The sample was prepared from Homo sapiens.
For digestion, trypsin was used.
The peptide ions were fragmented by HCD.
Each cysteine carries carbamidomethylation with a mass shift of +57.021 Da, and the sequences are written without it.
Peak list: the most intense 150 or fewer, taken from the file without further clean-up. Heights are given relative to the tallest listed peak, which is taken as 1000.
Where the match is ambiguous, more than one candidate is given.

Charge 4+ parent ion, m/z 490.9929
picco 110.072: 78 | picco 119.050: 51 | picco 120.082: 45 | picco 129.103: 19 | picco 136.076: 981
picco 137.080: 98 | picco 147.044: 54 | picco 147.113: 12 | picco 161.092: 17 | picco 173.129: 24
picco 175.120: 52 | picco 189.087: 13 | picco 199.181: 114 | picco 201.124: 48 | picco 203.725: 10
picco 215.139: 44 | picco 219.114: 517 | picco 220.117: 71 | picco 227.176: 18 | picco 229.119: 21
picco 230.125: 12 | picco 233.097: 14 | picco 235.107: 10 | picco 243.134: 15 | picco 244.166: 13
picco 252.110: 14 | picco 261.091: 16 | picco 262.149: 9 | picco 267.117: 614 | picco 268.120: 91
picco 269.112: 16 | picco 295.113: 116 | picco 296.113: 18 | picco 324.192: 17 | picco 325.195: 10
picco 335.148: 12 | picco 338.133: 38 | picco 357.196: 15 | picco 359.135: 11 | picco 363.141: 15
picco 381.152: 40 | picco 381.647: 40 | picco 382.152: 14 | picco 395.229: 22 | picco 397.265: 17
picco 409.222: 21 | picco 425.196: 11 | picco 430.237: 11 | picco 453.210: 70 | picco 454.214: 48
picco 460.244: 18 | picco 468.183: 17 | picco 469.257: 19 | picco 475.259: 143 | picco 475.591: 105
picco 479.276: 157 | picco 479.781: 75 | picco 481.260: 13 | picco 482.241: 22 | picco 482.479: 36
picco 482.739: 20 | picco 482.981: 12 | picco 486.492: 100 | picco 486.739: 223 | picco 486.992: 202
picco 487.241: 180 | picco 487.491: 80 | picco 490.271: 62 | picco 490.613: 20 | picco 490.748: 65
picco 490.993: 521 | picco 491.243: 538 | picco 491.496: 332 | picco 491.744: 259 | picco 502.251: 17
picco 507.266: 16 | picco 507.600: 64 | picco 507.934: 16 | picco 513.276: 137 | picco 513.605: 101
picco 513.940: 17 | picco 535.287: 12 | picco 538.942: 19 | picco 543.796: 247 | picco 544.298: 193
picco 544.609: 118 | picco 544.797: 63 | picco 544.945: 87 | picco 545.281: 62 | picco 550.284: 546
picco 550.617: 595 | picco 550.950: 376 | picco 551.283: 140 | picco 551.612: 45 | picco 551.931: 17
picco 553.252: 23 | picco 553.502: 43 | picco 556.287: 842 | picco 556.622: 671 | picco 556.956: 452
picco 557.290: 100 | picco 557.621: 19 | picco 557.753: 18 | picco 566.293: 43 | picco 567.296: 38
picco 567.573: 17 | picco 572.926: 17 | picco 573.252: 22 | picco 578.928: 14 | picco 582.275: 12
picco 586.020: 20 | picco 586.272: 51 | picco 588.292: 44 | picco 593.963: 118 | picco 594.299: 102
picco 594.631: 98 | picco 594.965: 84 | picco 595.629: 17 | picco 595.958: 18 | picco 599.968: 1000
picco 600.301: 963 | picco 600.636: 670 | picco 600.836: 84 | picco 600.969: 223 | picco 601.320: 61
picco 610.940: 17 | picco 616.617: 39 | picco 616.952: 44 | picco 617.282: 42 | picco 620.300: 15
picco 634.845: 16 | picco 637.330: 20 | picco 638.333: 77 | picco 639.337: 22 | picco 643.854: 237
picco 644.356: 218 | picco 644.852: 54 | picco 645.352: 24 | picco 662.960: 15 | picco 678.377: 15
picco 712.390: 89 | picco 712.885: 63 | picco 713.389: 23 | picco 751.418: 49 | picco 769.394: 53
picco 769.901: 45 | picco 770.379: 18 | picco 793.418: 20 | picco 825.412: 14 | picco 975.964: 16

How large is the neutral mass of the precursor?
From (m/z − 1.00728) × 4 we get 1959.942 Da.

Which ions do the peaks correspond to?
175.120 y1 +R
409.222 y3 +FS
479.276 y8^2
543.796 y9^2 +E
643.854 y11^2 +SI
712.390 y12^2 +H
475.259 y12^3
513.276 y13^3 +N
556.287 y14^3 +E
599.968 y15^3 +M
295.113 b2 +YM
338.133 b5^2 +ENH
381.647 b6^2 +S
535.287 y9-NH3^2
634.845 y11-H2O^2
825.412 y14-NH3^2
267.117 a2
486.492 parent-H2O^4
486.739 parent-NH3^4
490.993 parent^4
173.129 internal-SI-CO
201.124 internal-SI
215.139 internal-IE-CO
233.097 internal-ME-CO
235.107 internal-FS
243.134 internal-IE
252.110 internal-NH
261.091 internal-ME
363.141 internal-ENH-H2O
381.152 internal-ENH
468.183 internal-ENHS
110.072 immonium H
120.082 immonium F
136.076 immonium Y
137.080 immonium Y+i
268.120 a2+i
296.113 b2+i
382.152 b6^2+i
475.591 y12^3+i
479.781 y8^2+i
486.992 parent-NH3^4+i
487.241 parent-NH3^4+2i
487.491 parent-NH3^4+3i
491.243 parent^4+i
491.496 parent^4+2i
491.744 parent^4+3i
544.298 y9^2+i
544.797 y9^2+2i
556.622 y14^3+i
556.956 y14^3+2i
557.290 y14^3+3i
600.301 y15^3+i
600.636 y15^3+2i
600.969 y15^3+3i
644.356 y11^2+i
644.852 y11^2+2i
645.352 y11^2+3i

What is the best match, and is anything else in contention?
YMENHSIEGVRHVFSR, 99%

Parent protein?
Pre-mRNA-processing factor 39 (PRPF39, Q86UA1), residues 396 to 411.

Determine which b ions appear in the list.
b2, b5 and b6.

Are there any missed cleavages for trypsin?
Number missed: 1, directly after R11.